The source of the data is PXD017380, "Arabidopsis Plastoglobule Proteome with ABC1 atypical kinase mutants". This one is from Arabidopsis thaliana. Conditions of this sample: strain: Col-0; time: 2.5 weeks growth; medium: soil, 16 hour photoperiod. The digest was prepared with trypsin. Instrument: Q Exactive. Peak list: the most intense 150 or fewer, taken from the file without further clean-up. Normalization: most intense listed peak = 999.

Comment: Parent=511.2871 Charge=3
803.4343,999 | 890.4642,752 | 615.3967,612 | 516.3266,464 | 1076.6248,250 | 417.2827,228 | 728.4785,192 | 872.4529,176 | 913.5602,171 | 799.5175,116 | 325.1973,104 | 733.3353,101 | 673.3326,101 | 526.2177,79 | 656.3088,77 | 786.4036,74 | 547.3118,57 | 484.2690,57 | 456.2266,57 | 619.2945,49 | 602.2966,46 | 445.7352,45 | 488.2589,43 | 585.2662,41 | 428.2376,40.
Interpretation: MPNIYNALVVK[+57.0215]GR, fair, 70%
Precursor neutral mass: 1530.839 Da
Marked peaks:
456.23 → b4
516.33 → y4
602.30 → internal PNIYN
615.40 → y5
619.29 → b5
673.33 → internal PNIYNA
728.48 → y6
733.34 → b6
799.52 → y7
913.56 → y8
1076.62 → y9